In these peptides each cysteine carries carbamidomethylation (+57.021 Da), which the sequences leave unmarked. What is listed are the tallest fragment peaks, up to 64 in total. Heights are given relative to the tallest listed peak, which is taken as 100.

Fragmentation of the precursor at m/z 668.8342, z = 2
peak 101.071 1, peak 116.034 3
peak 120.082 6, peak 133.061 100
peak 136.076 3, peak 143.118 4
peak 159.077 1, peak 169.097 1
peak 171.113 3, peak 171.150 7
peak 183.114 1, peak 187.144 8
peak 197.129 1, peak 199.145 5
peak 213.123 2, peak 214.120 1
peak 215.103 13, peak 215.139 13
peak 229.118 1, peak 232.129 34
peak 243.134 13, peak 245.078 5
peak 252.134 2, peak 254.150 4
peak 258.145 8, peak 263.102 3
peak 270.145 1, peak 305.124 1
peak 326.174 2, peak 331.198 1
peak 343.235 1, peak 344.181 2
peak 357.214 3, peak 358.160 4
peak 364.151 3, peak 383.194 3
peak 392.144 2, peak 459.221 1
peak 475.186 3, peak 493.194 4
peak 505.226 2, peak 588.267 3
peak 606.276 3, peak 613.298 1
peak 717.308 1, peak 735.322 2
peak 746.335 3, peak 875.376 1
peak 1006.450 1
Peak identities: 133.061 y1, 232.129 y2, 331.198 y3, 243.134 b2, 344.181 b3, 606.276 b5, 735.322 b6, 116.034 y1-NH3, 214.120 y2-H2O, 215.103 y2-NH3, 326.174 b3-H2O, 588.267 b5-H2O, 717.308 b6-H2O, 215.139 a2, 143.118 internal AV-CO, 159.077 internal SA, 171.113 internal AV, 171.150 internal VV-CO, 199.145 internal VV, 245.078 internal DE, 258.145 internal SAV, 263.102 internal FD, 357.214 internal SAVV, 358.160 internal DEL, 364.151 internal TFD, 392.144 internal FDE, 493.194 internal ETFD, 505.226 internal FDEL, 120.082 immonium F
Proposed peptide: LETFDELSAVVN (prob. 0.99)
Molecular formula: C59H93N13O22
Calculated monoisotopic mass: 1335.6558 Da
Precursor error: -1.5 ppm
Matched intensity: 86%
Backbone bonds with an ion: 7 of 11
Source protein: Biotin carboxylase (SMACR_09567, A0A8S8ZG96)
Protein positions: 1231-1242
Protein's organism: Sordaria macrospora
Neutral mass: 1335.654 Da
Cleavage: one end was not made by the enzyme
Stretches of unproven order: L1-E2, F4-D5, L7-A9

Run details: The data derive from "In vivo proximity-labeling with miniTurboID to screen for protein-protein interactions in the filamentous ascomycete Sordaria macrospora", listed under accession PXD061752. The sample derives from Sordaria macrospora. Experimental condition: material: mycelium, biotin affinity-enriched proteins; medium: Biomalt maize medium. The digestion used trypsin. Instrument = Q Exactive HF. Multiply charged fragments may be listed at their singly charged m/z, since the data were charge-deconvoluted.